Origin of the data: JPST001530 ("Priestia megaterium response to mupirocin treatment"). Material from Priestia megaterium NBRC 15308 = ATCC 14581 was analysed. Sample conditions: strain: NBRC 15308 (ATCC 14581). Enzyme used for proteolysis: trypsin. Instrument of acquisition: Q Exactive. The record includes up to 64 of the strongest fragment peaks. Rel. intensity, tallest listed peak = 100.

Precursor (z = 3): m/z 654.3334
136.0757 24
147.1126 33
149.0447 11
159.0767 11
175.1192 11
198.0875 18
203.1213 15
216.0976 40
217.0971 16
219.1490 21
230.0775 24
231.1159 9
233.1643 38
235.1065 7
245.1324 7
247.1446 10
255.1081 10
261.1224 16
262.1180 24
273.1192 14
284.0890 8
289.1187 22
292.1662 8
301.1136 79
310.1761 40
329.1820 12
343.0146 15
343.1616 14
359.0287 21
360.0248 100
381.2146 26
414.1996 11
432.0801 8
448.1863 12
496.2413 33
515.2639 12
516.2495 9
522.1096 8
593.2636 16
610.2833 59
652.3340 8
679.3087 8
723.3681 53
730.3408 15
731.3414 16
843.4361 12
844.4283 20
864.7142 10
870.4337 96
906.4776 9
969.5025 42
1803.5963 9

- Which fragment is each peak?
  870.43 [y7+], 301.11 [int NDA], 610.28 [y5+], 723.37 [y6+], 969.50 [y8+], 310.18 [y2+], 216.10 [int NT], 147.11 [y1+], 496.24 [y4+], 381.21 [y3+], 136.08 [immonium Y], 262.12 [b2+], 230.08 [int ND], 219.15 [int VF-CO], 844.43 [b8-NH3+], 198.09 [int NT-H2O], 731.34 [b7-NH3+], 203.12 [int MV-CO], 343.16 [int IND], 273.12 [int NTG], 515.26 [b5-H2O+], 843.44 [b8-H2O+], 329.18 [int ISQ], 159.08 [int TG], 414.20 [int INDA], 247.14 [int VF], 255.11 [int NTG-H2O], 516.25 [b5-NH3+], 231.12 [int MV], 292.17 [y2-H2O+], 245.13 [int LM], 235.11 [int AY]

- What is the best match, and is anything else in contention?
  FNTGISQLMVFINDAYK, confident, 99%

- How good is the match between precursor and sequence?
  m/z (calc) = 654.3328; error = +1.0 ppm.

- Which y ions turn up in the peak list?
  y1, y2, y3, y4, y5, y6, y7 and y8.

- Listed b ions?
  b2.

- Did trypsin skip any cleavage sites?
  There are none.